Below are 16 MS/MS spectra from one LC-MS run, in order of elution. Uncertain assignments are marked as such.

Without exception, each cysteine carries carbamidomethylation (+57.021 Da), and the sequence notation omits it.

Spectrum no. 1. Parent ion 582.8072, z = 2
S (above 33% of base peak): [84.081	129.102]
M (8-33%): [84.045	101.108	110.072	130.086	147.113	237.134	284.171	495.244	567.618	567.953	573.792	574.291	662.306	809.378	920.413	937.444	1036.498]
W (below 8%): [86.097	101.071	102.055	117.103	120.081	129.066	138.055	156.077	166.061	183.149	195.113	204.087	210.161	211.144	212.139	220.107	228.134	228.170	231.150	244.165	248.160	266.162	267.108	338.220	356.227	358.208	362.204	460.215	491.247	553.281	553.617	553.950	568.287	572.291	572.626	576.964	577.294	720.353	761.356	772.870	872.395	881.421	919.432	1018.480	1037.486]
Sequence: KVQFGNENTK 99%
Modifications: none | Protein: RNA-binding protein 26 (RBM26, Q5T8P6) | Residues: 524-533 | Measured neutral mass: 1163.600 Da
Annotation: 147.113 -> y1, 248.160 -> y2, 362.204 -> y3, 491.247 -> y4, 662.306 -> y6, 809.378 -> y7, 937.444 -> y8, 1036.498 -> y9, 228.170 -> b2, 356.227 -> b3, 1018.480 -> b9, 129.102 -> y1-H2O, 130.086 -> y1-NH3, 919.432 -> y8-H2O, 920.413 -> y8-NH3, 460.215 -> y8-H2O++, 210.161 -> b2-H2O, 211.144 -> b2-NH3, 338.220 -> b3-H2O, 101.108 -> a1, 573.792 -> p-H2O++, 574.291 -> p-NH3++, 84.045 -> immonium E-H2O, 84.081 -> immonium K-NH3, 101.071 -> immonium Q, 102.055 -> immonium E, 120.081 -> immonium F

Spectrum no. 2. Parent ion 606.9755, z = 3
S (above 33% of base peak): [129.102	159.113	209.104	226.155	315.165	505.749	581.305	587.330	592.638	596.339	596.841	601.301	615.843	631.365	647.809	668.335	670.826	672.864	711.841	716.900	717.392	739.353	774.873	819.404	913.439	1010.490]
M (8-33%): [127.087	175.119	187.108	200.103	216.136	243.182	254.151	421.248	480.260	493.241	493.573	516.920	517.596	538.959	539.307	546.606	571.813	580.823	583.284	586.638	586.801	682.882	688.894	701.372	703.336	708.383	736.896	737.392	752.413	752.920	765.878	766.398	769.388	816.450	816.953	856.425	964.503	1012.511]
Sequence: [Carbamyl]-KVAHSDKPGSTSTASFR 99%
Modifications: carbamylation on the N-terminus | Protein: Vesicle-associated membrane protein-associated protein A (VAPA, Q9P0L0) | Residues: 205-221 | Measured neutral mass: 1817.905 Da
Annotation: 175.119 -> y1, 480.260 -> y4, 581.305 -> y5, 668.335 -> y6, 769.388 -> y7, 913.439 -> y9, 1010.490 -> y10, 505.749 -> y10++, 670.826 -> y13++, 739.353 -> y14++, 493.241 -> y14+++, 774.873 -> y15++, 516.920 -> y15+++, 254.151 -> b2-NH3, 127.087 -> b2-H2O++, 243.182 -> a2, 601.301 -> p-NH3+++, 493.573 -> y14+++ isotope

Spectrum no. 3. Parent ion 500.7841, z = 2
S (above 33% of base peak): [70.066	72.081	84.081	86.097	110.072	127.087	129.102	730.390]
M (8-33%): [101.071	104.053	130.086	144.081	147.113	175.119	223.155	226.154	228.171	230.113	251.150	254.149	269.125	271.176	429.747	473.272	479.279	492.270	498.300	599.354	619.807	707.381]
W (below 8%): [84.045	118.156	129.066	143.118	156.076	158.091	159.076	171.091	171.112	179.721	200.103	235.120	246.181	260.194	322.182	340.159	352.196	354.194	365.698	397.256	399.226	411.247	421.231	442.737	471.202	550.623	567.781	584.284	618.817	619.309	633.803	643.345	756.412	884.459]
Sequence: [Carbamyl]-VKMTTHLK 99%
Modifications: carbamylation on the N-terminus | Protein: Small ubiquitin-related modifier 1 (SUMO1, P63165) | Residues: 38-45 | Measured neutral mass: 999.554 Da
Annotation: 147.113 -> y1, 260.194 -> y2, 397.256 -> y3, 498.300 -> y4, 599.354 -> y5, 730.390 -> y6, 365.698 -> y6++, 429.747 -> y7++, 271.176 -> b2, 129.102 -> y1-H2O, 130.086 -> y1-NH3, 421.231 -> y7-NH3++, 254.149 -> b2-NH3, 492.270 -> p-NH3++, 223.155 -> internal-HL-CO, 251.150 -> internal-HL, 340.159 -> internal-TTH, 352.196 -> internal-THL, 471.202 -> internal-MTTH, 72.081 -> immonium V, 84.081 -> immonium K-NH3, 86.097 -> immonium L/I, 104.053 -> immonium M, 110.072 -> immonium H

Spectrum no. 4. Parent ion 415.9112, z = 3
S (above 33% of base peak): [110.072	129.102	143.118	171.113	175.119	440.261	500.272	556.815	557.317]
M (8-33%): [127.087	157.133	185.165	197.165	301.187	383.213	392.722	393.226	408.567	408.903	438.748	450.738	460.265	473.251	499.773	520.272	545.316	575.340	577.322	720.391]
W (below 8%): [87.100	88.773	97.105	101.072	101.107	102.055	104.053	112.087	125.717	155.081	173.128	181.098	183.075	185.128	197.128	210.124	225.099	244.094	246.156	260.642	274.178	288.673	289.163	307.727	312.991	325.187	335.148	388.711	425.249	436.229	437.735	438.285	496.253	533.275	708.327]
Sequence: [Carbamyl]-LGLAKSIHHAR 99%
Modifications: carbamylation on the N-terminus | Protein: Small ribosomal subunit protein uS4 (RPS9, P46781) | Residues: 117-127 | Measured neutral mass: 1244.712 Da
Annotation: 175.119 -> y1, 246.156 -> y2, 383.213 -> y3, 520.272 -> y4, 260.642 -> y4++, 720.391 -> y6, 460.265 -> y8++, 545.316 -> y10++, 129.102 -> a1, 101.107 -> immonium K, 110.072 -> immonium H, 112.087 -> immonium R-NH3

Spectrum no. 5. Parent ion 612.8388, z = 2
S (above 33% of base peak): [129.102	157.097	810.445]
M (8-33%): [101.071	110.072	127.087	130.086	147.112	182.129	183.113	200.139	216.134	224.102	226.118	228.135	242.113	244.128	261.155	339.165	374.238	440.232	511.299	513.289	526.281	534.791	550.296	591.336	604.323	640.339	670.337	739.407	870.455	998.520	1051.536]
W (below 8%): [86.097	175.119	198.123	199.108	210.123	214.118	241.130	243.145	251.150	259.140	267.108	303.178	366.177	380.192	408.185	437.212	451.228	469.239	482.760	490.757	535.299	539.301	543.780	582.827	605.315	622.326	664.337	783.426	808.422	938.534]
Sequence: [Carbamyl]-GVSKAVEHINK 99%
Modifications: carbamylation on the N-terminus | Protein: Alpha-enolase (ENO1, P06733) | Residues: 61-71 | Measured neutral mass: 1223.663 Da
Annotation: 147.112 -> y1, 261.155 -> y2, 374.238 -> y3, 511.299 -> y4, 640.339 -> y5, 739.407 -> y6, 810.445 -> y7, 938.534 -> y8, 513.289 -> y9++, 482.760 -> b9++, 129.102 -> y1-H2O, 130.086 -> y1-NH3, 243.145 -> y2-H2O, 244.128 -> y2-NH3, 622.326 -> y5-H2O, 469.239 -> b5-NH3, 259.140 -> a3, 604.323 -> p-NH3++, 366.177 -> internal-VEH, 380.192 -> internal-EHI, 437.212 -> internal-AVEH, 86.097 -> immonium L/I, 110.072 -> immonium H

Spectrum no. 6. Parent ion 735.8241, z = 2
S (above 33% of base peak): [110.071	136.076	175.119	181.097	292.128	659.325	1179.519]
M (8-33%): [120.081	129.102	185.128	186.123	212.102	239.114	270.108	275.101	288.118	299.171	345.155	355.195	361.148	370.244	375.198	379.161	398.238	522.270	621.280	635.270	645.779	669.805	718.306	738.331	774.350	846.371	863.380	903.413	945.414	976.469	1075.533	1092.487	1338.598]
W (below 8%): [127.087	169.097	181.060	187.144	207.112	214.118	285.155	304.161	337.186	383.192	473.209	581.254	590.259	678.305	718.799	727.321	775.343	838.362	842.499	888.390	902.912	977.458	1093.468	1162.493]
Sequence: YQSFGNN[Deamidated]HFAER 98%
Modifications: deamidation on N7 | Protein: UDP-glucuronosyltransferase 1A6 (UGT1A6, P19224) | Residues: 91-102 | Measured neutral mass: 1469.634 Da
Annotation: 175.119 -> y1, 304.161 -> y2, 375.198 -> y3, 522.270 -> y4, 659.325 -> y5, 774.350 -> y6, 888.390 -> y7, 945.414 -> y8, 473.209 -> y8++, 1092.487 -> y9, 1179.519 -> y10, 590.259 -> y10++, 292.128 -> b2, 379.161 -> b3, 1162.493 -> y10-NH3, 581.254 -> y10-H2O++, 645.779 -> y11-NH3++, 275.101 -> b2-NH3, 361.148 -> b3-H2O, 110.071 -> immonium H, 120.081 -> immonium F, 136.076 -> immonium Y

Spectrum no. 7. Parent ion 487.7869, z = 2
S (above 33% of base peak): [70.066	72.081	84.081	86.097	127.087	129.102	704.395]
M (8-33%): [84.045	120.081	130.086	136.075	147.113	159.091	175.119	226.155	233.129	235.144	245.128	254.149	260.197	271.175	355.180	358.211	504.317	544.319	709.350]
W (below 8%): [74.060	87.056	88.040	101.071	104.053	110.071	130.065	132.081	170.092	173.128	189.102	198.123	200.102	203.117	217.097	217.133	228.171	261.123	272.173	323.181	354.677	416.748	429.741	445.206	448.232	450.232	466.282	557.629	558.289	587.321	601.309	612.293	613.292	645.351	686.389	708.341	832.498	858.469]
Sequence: [Carbamyl]-VKAEPFIK 98%
Modifications: carbamylation on the N-terminus | Protein: Eukaryotic translation initiation factor 5 (EIF5, P55010) | Residues: 373-380 | Measured neutral mass: 973.559 Da
Annotation: 147.113 -> y1, 260.197 -> y2, 504.317 -> y4, 704.395 -> y6, 832.498 -> y7, 416.748 -> y7++, 271.175 -> b2, 129.102 -> y1-H2O, 130.086 -> y1-NH3, 686.389 -> y6-H2O, 254.149 -> b2-NH3, 217.133 -> internal-PF-CO, 245.128 -> internal-PF, 358.211 -> internal-PFI, 445.206 -> internal-AEPF, 70.066 -> immonium P, 72.081 -> immonium V, 84.045 -> immonium E-H2O, 84.081 -> immonium K-NH3, 86.097 -> immonium L/I, 120.081 -> immonium F

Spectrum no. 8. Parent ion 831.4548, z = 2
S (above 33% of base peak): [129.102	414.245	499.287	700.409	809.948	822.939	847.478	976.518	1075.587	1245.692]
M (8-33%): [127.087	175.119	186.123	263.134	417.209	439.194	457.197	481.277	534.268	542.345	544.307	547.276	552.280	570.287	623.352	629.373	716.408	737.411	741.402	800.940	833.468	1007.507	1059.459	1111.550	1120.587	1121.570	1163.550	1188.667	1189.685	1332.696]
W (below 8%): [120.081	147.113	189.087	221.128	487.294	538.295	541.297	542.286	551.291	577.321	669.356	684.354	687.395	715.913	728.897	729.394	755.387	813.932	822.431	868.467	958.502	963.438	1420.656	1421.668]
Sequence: [Carbamyl]-STGKGIVEFASKPAAR 99%
Modifications: carbamylation on the N-terminus | Protein: Splicing factor, proline- and glutamine-rich (SFPQ, P23246) | Residues: 410-425 | Measured neutral mass: 1660.895 Da
Annotation: 175.119 -> y1, 414.245 -> y4, 542.345 -> y5, 629.373 -> y6, 700.409 -> y7, 847.478 -> y8, 976.518 -> y9, 1075.587 -> y10, 538.295 -> y10++, 1188.667 -> y11, 1245.692 -> y12, 623.352 -> y12++, 687.395 -> y13++, 715.913 -> y14++, 417.209 -> b4, 958.502 -> y9-H2O, 457.197 -> b5-NH3, 570.287 -> b6-NH3, 669.356 -> b7-NH3, 822.939 -> p-NH3++, 186.123 -> internal-GK, 120.081 -> immonium F, 716.408 -> y14++ isotope

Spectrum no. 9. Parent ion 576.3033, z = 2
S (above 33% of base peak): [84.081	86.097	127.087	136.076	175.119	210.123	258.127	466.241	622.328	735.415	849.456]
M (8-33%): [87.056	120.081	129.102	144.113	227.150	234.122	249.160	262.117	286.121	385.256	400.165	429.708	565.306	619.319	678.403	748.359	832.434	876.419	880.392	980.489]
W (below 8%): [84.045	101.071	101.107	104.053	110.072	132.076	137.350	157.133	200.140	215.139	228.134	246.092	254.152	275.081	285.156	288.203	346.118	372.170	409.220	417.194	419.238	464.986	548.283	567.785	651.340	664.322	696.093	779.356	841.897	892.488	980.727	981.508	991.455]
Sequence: [Carbamyl]-KMNLGVGAYR 99%
Modifications: carbamylation on the N-terminus | Protein: Aspartate aminotransferase, mitochondrial (GOT2, P00505) | Residues: 59-68 | Measured neutral mass: 1150.592 Da
Annotation: 175.119 -> y1, 409.220 -> y3, 466.241 -> y4, 565.306 -> y5, 622.328 -> y6, 735.415 -> y7, 849.456 -> y8, 980.489 -> y9, 417.194 -> b3, 548.283 -> y5-NH3, 832.434 -> y8-NH3, 286.121 -> b2-NH3, 400.165 -> b3-NH3, 144.113 -> a1, 567.785 -> p-NH3++, 200.140 -> internal-NL-CO, 228.134 -> internal-NL, 246.092 -> internal-MN, 285.156 -> internal-NLG, 84.081 -> immonium K-NH3, 86.097 -> immonium L/I, 87.056 -> immonium N, 101.107 -> immonium K, 104.053 -> immonium M, 136.076 -> immonium Y

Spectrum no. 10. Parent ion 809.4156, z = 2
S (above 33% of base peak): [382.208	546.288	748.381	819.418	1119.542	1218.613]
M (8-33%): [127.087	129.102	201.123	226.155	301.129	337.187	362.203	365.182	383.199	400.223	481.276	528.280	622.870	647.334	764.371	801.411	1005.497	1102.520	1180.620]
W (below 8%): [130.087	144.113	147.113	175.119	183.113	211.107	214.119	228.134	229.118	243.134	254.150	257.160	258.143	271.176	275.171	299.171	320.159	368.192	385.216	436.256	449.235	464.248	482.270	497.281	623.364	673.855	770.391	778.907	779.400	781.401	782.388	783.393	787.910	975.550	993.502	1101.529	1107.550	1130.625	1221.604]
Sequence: [Carbamyl]-EVKVNWATTPSSQK 95%
Modifications: carbamylation on the N-terminus | Measured neutral mass: 1616.817 Da
Annotation: 147.113 -> y1, 275.171 -> y2, 362.203 -> y3, 449.235 -> y4, 546.288 -> y5, 647.334 -> y6, 748.381 -> y7, 819.418 -> y8, 1005.497 -> y9, 1119.542 -> y10, 1218.613 -> y11, 673.855 -> y12++, 400.223 -> b3, 129.102 -> y1-H2O, 130.087 -> y1-NH3, 257.160 -> y2-H2O, 258.143 -> y2-NH3, 528.280 -> y5-H2O, 801.411 -> y8-H2O, 1101.529 -> y10-H2O, 1102.520 -> y10-NH3, 382.208 -> b3-H2O, 481.276 -> b4-H2O, 781.401 -> b6-H2O, 782.388 -> b6-NH3, 214.119 -> internal-VN, 301.129 -> internal-NW

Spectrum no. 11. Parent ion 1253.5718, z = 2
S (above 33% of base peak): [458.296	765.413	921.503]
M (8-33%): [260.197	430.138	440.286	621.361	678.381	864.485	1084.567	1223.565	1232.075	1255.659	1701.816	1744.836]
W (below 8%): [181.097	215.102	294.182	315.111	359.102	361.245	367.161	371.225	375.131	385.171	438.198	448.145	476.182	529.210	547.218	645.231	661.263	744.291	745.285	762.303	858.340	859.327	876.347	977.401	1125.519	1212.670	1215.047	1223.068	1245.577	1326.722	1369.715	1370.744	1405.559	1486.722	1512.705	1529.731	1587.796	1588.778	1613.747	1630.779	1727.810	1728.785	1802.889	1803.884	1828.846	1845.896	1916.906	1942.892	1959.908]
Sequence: VDCTANTNTCNK[Carbamyl]YGVSGYPTLK 99%
Modifications: carbamylation on K12 | Protein: Protein disulfide-isomerase A3 (PDIA3, P30101) | Residues: 83-104 | Measured neutral mass: 2505.129 Da
Annotation: 260.197 -> y2, 361.245 -> y3, 458.296 -> y4, 621.361 -> y5, 678.381 -> y6, 765.413 -> y7, 864.485 -> y8, 921.503 -> y9, 1084.567 -> y10, 1255.659 -> y11, 1369.715 -> y12, 1529.731 -> y13, 1630.779 -> y14, 1744.836 -> y15, 1845.896 -> y16, 1959.908 -> y17, 215.102 -> b2, 375.131 -> b3, 476.182 -> b4, 547.218 -> b5, 661.263 -> b6, 762.303 -> b7, 876.347 -> b8, 977.401 -> b9, 440.286 -> y4-H2O, 1512.705 -> y13-NH3, 1613.747 -> y14-NH3, 1727.810 -> y15-NH3, 1828.846 -> y16-NH3, 1942.892 -> y17-NH3, 529.210 -> b5-H2O, 744.291 -> b7-H2O, 745.285 -> b7-NH3, 858.340 -> b8-H2O, 859.327 -> b8-NH3, 1405.559 -> b12-NH3

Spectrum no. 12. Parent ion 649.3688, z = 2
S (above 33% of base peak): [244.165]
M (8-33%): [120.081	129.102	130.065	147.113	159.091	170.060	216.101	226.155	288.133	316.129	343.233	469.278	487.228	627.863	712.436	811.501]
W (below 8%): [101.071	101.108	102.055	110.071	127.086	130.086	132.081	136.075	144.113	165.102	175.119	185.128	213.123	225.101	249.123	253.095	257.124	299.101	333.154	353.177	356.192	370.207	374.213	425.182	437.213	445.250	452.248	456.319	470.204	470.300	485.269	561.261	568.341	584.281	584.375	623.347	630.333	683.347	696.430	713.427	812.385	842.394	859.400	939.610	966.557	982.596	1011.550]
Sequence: [Carbamyl]-WEKVQQLVPK 90%; WEK[Carbamyl]VQQLVPK 5%
The doubt is over which residue is modified.
Modifications: carbamylation on the N-terminus | Protein: Alpha-actinin-4 (ACTN4, O43707) | Residues: 623-632 | Measured neutral mass: 1296.723 Da
Annotation (top candidate): 147.113 -> y1, 244.165 -> y2, 343.233 -> y3, 456.319 -> y4, 584.375 -> y5, 712.436 -> y6, 811.501 -> y7, 470.300 -> y8++, 487.228 -> b3, 129.102 -> y1-H2O, 130.086 -> y1-NH3, 226.155 -> y2-H2O, 470.204 -> b3-NH3, 356.192 -> internal-VQQ, 370.207 -> internal-QQL, 469.278 -> internal-VQQL, 485.269 -> internal-EKVQ, 101.071 -> immonium Q, 101.108 -> immonium K, 102.055 -> immonium E, 159.091 -> immonium W

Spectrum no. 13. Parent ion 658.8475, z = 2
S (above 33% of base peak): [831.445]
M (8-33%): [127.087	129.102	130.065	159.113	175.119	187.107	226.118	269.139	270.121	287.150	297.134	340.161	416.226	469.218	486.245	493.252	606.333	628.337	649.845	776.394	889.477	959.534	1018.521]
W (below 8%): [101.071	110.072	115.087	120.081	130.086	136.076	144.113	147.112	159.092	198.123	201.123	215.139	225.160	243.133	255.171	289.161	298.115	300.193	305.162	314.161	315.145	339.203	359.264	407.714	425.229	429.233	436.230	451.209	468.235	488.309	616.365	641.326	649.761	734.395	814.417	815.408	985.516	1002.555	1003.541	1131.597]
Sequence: QWK[Carbamyl]PQLGFNR 65%; [Carbamyl]-QWKPQLGFNR 30%
The doubt is over which residue is modified.
Protein: 5'-3' exoribonuclease 2 (XRN2, Q9H0D6) | Residues: 794-803 | Measured neutral mass: 1315.680 Da
Annotation (top candidate): 175.119 -> y1, 289.161 -> y2, 436.230 -> y3, 493.252 -> y4, 606.333 -> y5, 734.395 -> y6, 831.445 -> y7, 416.226 -> y7++, 1002.555 -> y8, 315.145 -> b2, 486.245 -> b3, 814.417 -> y7-NH3, 407.714 -> y7-NH3++, 985.516 -> y8-NH3, 297.134 -> b2-H2O, 298.115 -> b2-NH3, 468.235 -> b3-H2O, 469.218 -> b3-NH3, 101.071 -> a1, 287.150 -> a2, 649.845 -> p-H2O++, 198.123 -> internal-PQ-CO, 226.118 -> internal-PQ, 339.203 -> internal-PQL, 120.081 -> immonium F, 159.092 -> immonium W

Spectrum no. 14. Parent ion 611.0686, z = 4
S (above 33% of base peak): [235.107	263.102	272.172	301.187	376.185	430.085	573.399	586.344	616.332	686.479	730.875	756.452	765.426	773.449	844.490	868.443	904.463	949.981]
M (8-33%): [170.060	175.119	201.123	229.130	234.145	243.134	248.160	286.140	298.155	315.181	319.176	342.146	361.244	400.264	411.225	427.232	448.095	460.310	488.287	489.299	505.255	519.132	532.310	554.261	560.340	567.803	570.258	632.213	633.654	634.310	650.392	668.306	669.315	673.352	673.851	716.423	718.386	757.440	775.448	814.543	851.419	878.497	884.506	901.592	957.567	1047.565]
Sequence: [Carbamyl]-GKWKPPMIDNPSYQGIWKPR 99%
Modifications: carbamylation on the N-terminus | Protein: Calnexin (CANX, P27824) | Residues: 381-400 | Measured neutral mass: 2440.245 Da
Annotation: 175.119 -> y1, 272.172 -> y2, 400.264 -> y3, 586.344 -> y4, 756.452 -> y6, 884.506 -> y7, 1047.565 -> y8, 567.803 -> y9++, 616.332 -> y10++, 411.225 -> y10+++, 673.352 -> y11++, 730.875 -> y12++, 949.981 -> y16++, 633.654 -> y16+++, 229.130 -> b2, 868.443 -> b7, 851.419 -> b7-NH3, 554.261 -> internal-PPMID, 668.306 -> internal-PPMIDN, 673.851 -> y11++ isotope

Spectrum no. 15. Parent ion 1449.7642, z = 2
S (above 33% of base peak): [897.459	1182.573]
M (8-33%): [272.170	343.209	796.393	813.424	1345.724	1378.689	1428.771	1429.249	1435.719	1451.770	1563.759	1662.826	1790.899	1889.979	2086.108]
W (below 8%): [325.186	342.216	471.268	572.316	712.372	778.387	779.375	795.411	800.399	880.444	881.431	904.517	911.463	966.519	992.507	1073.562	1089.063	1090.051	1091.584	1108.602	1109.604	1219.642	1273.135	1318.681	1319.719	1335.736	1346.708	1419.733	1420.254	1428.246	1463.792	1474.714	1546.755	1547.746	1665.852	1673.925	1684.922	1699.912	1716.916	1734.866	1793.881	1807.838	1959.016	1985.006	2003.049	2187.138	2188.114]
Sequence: [Carbamyl]-KAVQGGGATPVVGAVQGPVPGMPPMTQAPR 99%
Modifications: carbamylation on the N-terminus | Protein: U1 small nuclear ribonucleoprotein A (SNRPA, P09012) | Residues: 123-152 | Measured neutral mass: 2897.514 Da
Annotation: 272.170 -> y2, 343.209 -> y3, 471.268 -> y4, 572.316 -> y5, 800.399 -> y7, 897.459 -> y8, 1182.573 -> y11, 1378.689 -> y13, 1435.719 -> y14, 1563.759 -> y15, 1662.826 -> y16, 1790.899 -> y18, 1889.979 -> y19, 2086.108 -> y21, 2187.138 -> y22, 342.216 -> b3, 712.372 -> b8, 813.424 -> b9, 1108.602 -> b12, 1335.736 -> b15, 1463.792 -> b16, 1716.916 -> b19, 880.444 -> y8-NH3, 1546.755 -> y15-NH3, 325.186 -> b3-NH3, 795.411 -> b9-H2O, 796.393 -> b9-NH3, 992.507 -> b11-NH3, 1091.584 -> b12-NH3, 1219.642 -> b14-NH3, 1699.912 -> b19-NH3, 1985.006 -> b22-NH3, 1090.051 -> b24-NH3++, 1547.746 -> y15-NH3 isotope

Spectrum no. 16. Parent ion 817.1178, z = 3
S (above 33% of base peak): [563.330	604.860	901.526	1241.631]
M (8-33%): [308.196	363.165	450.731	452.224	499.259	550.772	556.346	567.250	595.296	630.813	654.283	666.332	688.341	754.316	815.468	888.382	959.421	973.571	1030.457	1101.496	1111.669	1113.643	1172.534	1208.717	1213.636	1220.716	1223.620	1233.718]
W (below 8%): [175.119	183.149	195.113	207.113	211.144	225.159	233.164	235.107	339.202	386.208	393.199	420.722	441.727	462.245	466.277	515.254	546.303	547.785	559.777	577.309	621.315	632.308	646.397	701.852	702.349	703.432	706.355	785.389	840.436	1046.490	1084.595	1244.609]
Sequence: EPPRPEPPPPFPPLPLQPPPPR 99%
Modifications: none | Protein: Ubinuclein-2 (UBN2, Q6ZU65) | Residues: 89-110 | Measured neutral mass: 2448.332 Da
Annotation: 175.119 -> y1, 466.277 -> y4, 563.330 -> y5, 901.526 -> y8, 1111.669 -> y10, 1208.717 -> y11, 604.860 -> y11++, 577.309 -> b5, 706.355 -> b6, 450.731 -> b8++, 499.259 -> b9++, 547.785 -> b10++, 1241.631 -> b11, 621.315 -> b11++, 546.303 -> y5-NH3, 815.468 -> y15-NH3++, 462.245 -> b4-H2O, 688.341 -> b6-H2O, 785.389 -> b7-H2O, 393.199 -> b7-H2O++, 441.727 -> b8-H2O++, 1223.620 -> b11-H2O, 1213.636 -> a11, 183.149 -> internal-PL-CO, 195.113 -> internal-PP, 211.144 -> internal-PL, 308.196 -> internal-PPL, 339.202 -> internal-PLQ, 646.397 -> internal-PPLPLQ

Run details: The sample originates from Homo sapiens. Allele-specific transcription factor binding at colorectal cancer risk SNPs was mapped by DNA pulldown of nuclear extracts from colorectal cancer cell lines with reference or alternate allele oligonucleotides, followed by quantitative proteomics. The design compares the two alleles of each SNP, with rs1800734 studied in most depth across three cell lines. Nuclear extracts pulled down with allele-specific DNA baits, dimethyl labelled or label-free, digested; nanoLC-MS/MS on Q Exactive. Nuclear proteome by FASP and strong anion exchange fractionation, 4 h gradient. The sample: strain: LoVo. Protein digestion was performed with trypsin. MS/MS fragmentation: HCD.